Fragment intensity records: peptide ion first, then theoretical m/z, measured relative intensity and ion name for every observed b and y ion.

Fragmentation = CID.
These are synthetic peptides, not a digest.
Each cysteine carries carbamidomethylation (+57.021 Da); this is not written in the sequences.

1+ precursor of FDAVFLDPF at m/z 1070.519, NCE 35
[923.451, 8] [y8]
[905.440, 48] [b8]
[808.424, 100] [y7]
[737.387, 3] [y6]
[693.361, 21] [b6]
[638.318, 15] [y5]
[580.277, 9] [b5]
[491.250, 3] [y4]
[433.208, 10] [b4]
[378.166, 3] [y3]
[334.140, 4] [b3]

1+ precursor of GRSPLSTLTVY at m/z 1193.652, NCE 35
[1136.631, 6] [y10]
[1012.579, 100] [b10]
[980.530, 2] [y9]
[913.510, 29] [b9]
[893.498, 5] [y8]
[812.462, 8] [b8]
[796.445, 3] [y7]
[699.378, 6] [b7]
[683.361, 2] [y6]
[598.331, 5] [b6]
[511.299, 6] [b5]

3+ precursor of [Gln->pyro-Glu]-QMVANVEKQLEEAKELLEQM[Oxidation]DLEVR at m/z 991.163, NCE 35
[1937.005, 2] [b17]
[1823.921, 2] [b16]
[1718.863, 1] [y14]
[1589.820, 2] [y13]
[1581.794, 10] [b14]
[1518.783, 6] [y12]
[1453.699, 26] [b13]
[1399.185, 19] [b24(2+)]
[1390.688, 39] [y11]
[1382.662, 18] [b12]
[1365.205, 3] [y23(2+)]
[1349.651, 28] [b23(2+)]
[1315.671, 9] [y22(2+)]
[1285.130, 12] [b22(2+)]
[1280.152, 17] [y21(2+)]
[1261.646, 43] [y10]
[1253.620, 25] [b11]
[1228.588, 54] [b21(2+)]
[1223.131, 23] [y20(2+)]
[1173.597, 52] [y19(2+)]
[1171.074, 7] [b20(2+)]
[1148.562, 82] [y9]
[1124.577, 22] [b10]
[1109.075, 39] [y18(2+)]
[1097.557, 14] [b19(2+)]
[1045.028, 11] [y17(2+)]
[1035.478, 100] [y8]
[1033.527, 13] [b18(2+)]
[1011.493, 19] [b9]
[980.998, 6] [y16(2+)]
[969.006, 15] [b17(2+)]
[924.456, 14] [y15(2+)]
[912.464, 41] [b16(2+)]
[906.435, 75] [y7]
[883.434, 5] [b8]
[859.935, 14] [y14(2+)]
[855.922, 49] [b15(2+)]
[795.414, 30] [y13(2+)]
[791.401, 5] [b14(2+)]
[778.376, 32] [y6]
[759.895, 18] [y12(2+)]
[755.339, 12] [b7]
[727.353, 6] [b13(2+)]
[695.848, 4] [y11(2+)]
[691.835, 2] [b12(2+)]
[631.341, 25] [y5]
[627.313, 27] [b11(2+)]
[626.297, 70] [b6]
[574.784, 2] [y9(2+)]
[562.792, 1] [b10(2+)]
[527.228, 21] [b5]
[518.242, 3] [y8(2+)]
[516.314, 43] [y4]
[453.721, 1] [y7(2+)]
[442.221, 4] [b8(2+)]
[413.185, 13] [b4]
[403.230, 15] [y3]
[342.148, 17] [b3]

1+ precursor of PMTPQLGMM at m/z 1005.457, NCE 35
[856.406, 100] [b8]
[777.363, 24] [y7]
[725.365, 13] [b7]
[676.316, 74] [y6]
[668.344, 25] [b6]
[579.263, 4] [y5]
[555.260, 7] [b5]
[451.204, 6] [y4]
[427.201, 2] [b4]
[330.148, 1] [b3]

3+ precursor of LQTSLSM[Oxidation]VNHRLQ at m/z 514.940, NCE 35
[715.364, 5] [y12(2+)]
[698.872, 11] [b12(2+)]
[651.335, 100] [y11(2+)]
[642.330, 5] [b11(2+)]
[600.811, 13] [y10(2+)]
[557.295, 3] [y9(2+)]
[500.753, 5] [y8(2+)]
[457.237, 1] [y7(2+)]
[343.198, 1] [b3]
[242.150, 8] [b2]

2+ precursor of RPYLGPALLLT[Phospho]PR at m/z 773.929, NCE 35
[1390.749, 3] [y12]
[1372.739, 1] [b12]
[1293.697, 15] [y11]
[1275.686, 7] [b11]
[1130.633, 3] [y10]
[1094.672, 9] [b10]
[1017.549, 3] [y9]
[981.588, 9] [b9]
[960.528, 5] [y8]
[868.504, 11] [b8]
[863.475, 3] [y7]
[792.438, 2] [y6]
[755.420, 83] [b7]
[695.878, 13] [y12(2+)]
[686.873, 3] [b12(2+)]
[684.383, 5] [b6]
[679.354, 100] [y5]
[647.352, 3] [y11(2+)]
[638.347, 12] [b11(2+)]
[587.330, 11] [b5]
[566.270, 10] [y4]
[565.820, 2] [y10(2+)]
[547.840, 6] [b10(2+)]
[530.309, 8] [b4]
[509.278, 3] [y9(2+)]
[491.298, 2] [b9(2+)]
[480.768, 3] [y8(2+)]
[453.186, 5] [y3]
[432.241, 3] [y7(2+)]
[417.224, 6] [b3]
[396.723, 1] [y6(2+)]
[342.695, 4] [b6(2+)]
[272.172, 99] [y2]
[254.161, 13] [b2]

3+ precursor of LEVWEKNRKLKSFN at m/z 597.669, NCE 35
[1006.579, 1] [y8]
[839.457, 40] [y13(2+)]
[829.972, 31] [b13(2+)]
[774.936, 100] [y12(2+)]
[756.438, 4] [b12(2+)]
[736.435, 3] [y6]
[725.402, 54] [y11(2+)]
[712.922, 12] [b11(2+)]
[657.324, 4] [b5]
[648.875, 2] [b10(2+)]
[632.362, 15] [y10(2+)]
[608.340, 2] [y5]
[567.841, 32] [y9(2+)]
[528.282, 10] [b4]
[503.793, 7] [y8(2+)]
[495.256, 7] [y4]
[446.772, 3] [y7(2+)]
[367.161, 1] [y3]
[342.202, 5] [b3]
[280.129, 2] [y2]
[243.134, 32] [b2]

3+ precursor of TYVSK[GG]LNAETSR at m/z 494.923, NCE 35
[806.441, 11] [b6]
[693.357, 2] [b5]
[691.357, 2] [y11(2+)]
[677.321, 5] [y6]
[654.825, 2] [b11(2+)]
[609.826, 100] [y10(2+)]
[563.278, 8] [y5]
[560.785, 27] [b9(2+)]
[516.775, 6] [y8(2+)]
[460.745, 5] [b7(2+)]
[451.219, 3] [b4]
[403.724, 7] [b6(2+)]
[395.706, 5] [y7(2+)]
[364.187, 10] [b3]
[363.199, 8] [y3]
[347.182, 3] [b5(2+)]
[339.164, 5] [y6(2+)]
[265.118, 27] [b2]
[262.151, 2] [y2]
[175.119, 2] [y1]

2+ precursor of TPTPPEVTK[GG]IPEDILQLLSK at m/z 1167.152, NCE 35
[1987.075, 3] [b17]
[1937.095, 7] [y16]
[1873.991, 3] [b16]
[1840.043, 1] [y15]
[1745.932, 3] [b15]
[1711.000, 6] [y14]
[1632.848, 3] [b14]
[1611.932, 22] [y13]
[1519.764, 5] [b13]
[1510.884, 9] [y12]
[1404.737, 2] [b12]
[1275.694, 1] [b11]
[1268.746, 25] [y11]
[1178.642, 21] [b10]
[1155.662, 51] [y10]
[1116.628, 7] [y19(2+)]
[1094.099, 3] [b19(2+)]
[1068.102, 42] [y18(2+)]
[1065.557, 12] [b9]
[1058.609, 9] [y9]
[1050.583, 6] [b18(2+)]
[1017.578, 100] [y17(2+)]
[994.041, 6] [b17(2+)]
[969.051, 6] [y16(2+)]
[937.499, 5] [b16(2+)]
[929.567, 5] [y8]
[920.525, 2] [y15(2+)]
[873.470, 2] [b15(2+)]
[823.420, 4] [b8]
[816.928, 2] [b14(2+)]
[814.540, 13] [y7]
[806.469, 2] [y13(2+)]
[722.372, 7] [b7]
[702.872, 3] [b12(2+)]
[701.456, 5] [y6]
[623.304, 4] [b6]
[588.372, 3] [y5]
[460.313, 4] [y4]
[347.229, 2] [y3]

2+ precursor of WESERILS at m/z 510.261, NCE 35
[914.473, 6] [b7]
[833.436, 5] [y7]
[801.389, 17] [b6]
[704.394, 80] [y6]
[688.305, 4] [b5]
[617.362, 4] [y5]
[488.319, 12] [y4]
[457.740, 100] [b7(2+)]
[403.161, 4] [b3]
[401.198, 9] [b6(2+)]
[344.656, 4] [b5(2+)]
[316.129, 40] [b2]
[244.663, 1] [y4(2+)]
[219.134, 5] [y2]

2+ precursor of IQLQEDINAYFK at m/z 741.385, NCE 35
[1335.658, 4] [b11]
[1240.621, 100] [y10]
[1188.589, 8] [b10]
[1127.537, 44] [y9]
[1025.526, 9] [b9]
[999.478, 48] [y8]
[954.489, 3] [b8]
[870.436, 27] [y7]
[840.446, 6] [b7]
[755.409, 12] [y6]
[727.362, 6] [b6]
[684.843, 10] [y11(2+)]
[642.325, 22] [y5]
[620.814, 11] [y10(2+)]
[612.335, 9] [b5]
[564.272, 1] [y9(2+)]
[528.282, 9] [y4]
[483.293, 6] [b4]
[457.245, 16] [y3]
[355.234, 12] [b3]
[294.181, 8] [y2]
[242.150, 24] [b2]

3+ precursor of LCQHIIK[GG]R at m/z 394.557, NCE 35
[652.324, 2] [b5]
[643.425, 4] [y4]
[539.240, 15] [b4]
[534.790, 100] [y7(2+)]
[530.341, 18] [y3]
[504.276, 3] [b7(2+)]
[454.775, 21] [y6(2+)]
[417.257, 10] [y2]
[383.207, 13] [b6(2+)]
[326.665, 8] [b5(2+)]
[322.216, 9] [y4(2+)]
[274.122, 11] [b2]
[270.123, 4] [b4(2+)]
[265.674, 2] [y3(2+)]
[175.119, 2] [y1]

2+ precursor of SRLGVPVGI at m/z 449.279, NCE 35
[766.457, 14] [b8]
[709.436, 48] [b7]
[654.419, 4] [y7]
[610.367, 1] [b6]
[541.334, 1] [y6]
[513.314, 100] [b5]
[484.313, 1] [y5]
[414.246, 2] [b4]
[385.245, 98] [y4]
[383.732, 18] [b8(2+)]
[357.224, 2] [b3]
[355.221, 4] [b7(2+)]
[305.687, 3] [b6(2+)]
[244.140, 2] [b2]
[189.123, 22] [y2]
[132.102, 2] [y1]